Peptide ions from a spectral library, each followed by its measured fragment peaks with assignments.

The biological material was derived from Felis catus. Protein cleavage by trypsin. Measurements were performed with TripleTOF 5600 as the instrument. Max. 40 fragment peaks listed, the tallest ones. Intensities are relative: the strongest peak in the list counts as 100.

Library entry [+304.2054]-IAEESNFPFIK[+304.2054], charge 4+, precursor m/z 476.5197
103.053 Th / 10
139.085 Th / 20
143.107 Th / 25
145.100 Th / 10
145.112 Th / 11
147.107 Th / 11
149.116 Th / 11
159.093 Th / 12
163.103 Th / 11
201.102 Th / 15
201.182 Th / 48
203.102 Th / 13
203.185 Th / 19
205.191 Th / 24
215.111 Th / 11
217.138 Th / 20
219.191 Th / 42
223.204 Th / 14
231.104 Th / 15
241.081 Th / 10
304.225 Th / 21
305.211 Th / 29
305.214 Th / 31 [cleaved tag]
309.163 Th / 10
390.302 Th / 20 [a1+]
417.296 Th / 10
418.292 Th / 100 [b1+]
418.317 Th / 33
451.297 Th / 23
451.320 Th / 98 [y1+]
489.334 Th / 21 [b2+]
491.299 Th / 11
531.372 Th / 10
564.401 Th / 18 [y2+]
602.384 Th / 15
618.383 Th / 12 [b3+]
677.379 Th / 14
686.347 Th / 10
694.416 Th / 12
761.491 Th / 11
Chance of being right: 99%